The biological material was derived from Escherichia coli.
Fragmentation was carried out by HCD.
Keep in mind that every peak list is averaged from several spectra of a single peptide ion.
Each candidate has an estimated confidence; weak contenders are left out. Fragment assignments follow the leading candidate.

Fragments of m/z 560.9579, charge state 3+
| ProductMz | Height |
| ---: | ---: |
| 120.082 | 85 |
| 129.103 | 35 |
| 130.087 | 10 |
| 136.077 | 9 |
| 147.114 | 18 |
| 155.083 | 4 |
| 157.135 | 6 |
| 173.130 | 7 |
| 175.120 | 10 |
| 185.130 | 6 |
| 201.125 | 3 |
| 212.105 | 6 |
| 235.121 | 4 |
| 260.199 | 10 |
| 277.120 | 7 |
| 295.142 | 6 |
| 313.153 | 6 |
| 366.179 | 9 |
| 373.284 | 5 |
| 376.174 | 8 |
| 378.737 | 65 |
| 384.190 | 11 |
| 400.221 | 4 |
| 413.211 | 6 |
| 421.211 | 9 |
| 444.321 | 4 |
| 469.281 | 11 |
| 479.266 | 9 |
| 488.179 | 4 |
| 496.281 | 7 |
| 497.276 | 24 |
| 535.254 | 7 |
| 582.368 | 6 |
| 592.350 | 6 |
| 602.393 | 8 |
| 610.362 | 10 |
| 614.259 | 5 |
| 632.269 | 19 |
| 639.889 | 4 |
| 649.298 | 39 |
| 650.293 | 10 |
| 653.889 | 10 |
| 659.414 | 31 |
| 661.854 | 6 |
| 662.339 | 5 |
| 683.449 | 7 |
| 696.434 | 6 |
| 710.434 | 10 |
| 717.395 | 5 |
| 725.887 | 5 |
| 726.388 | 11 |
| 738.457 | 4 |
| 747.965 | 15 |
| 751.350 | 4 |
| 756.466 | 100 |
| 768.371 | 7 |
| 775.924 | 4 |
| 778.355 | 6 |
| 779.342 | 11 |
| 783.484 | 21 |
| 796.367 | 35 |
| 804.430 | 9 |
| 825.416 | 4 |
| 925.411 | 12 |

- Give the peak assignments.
  * 147.114 = y1
* 260.199 = y2
* 373.284 = y3
* 444.321 = y4
* 602.393 = y6
* 659.414 = y7
* 756.466 = y8
* 378.737 = y8++
* 421.211 = b3
* 535.254 = b5
* 649.298 = b6
* 796.367 = b7
* 925.411 = b8
* 129.103 = y1-H2O
* 130.087 = y1-NH3
* 738.457 = y8-H2O
* 768.371 = y15-NH3++
* 632.269 = b6-NH3
* 778.355 = b7-H2O
* 779.342 = b7-NH3
* 155.083 = internal PG
* 157.135 = internal AL-CO
* 185.130 = internal AL
* 212.105 = internal PGG
* 277.120 = internal FE
* 313.153 = internal PGGT
* 384.190 = internal PGGTA
* 497.276 = internal PGGTAL
* 120.082 = imm. F
* 136.077 = imm. Y
* 650.293 = b6 13C

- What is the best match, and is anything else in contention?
  KYEGGNFEPGGTALLK, 0.99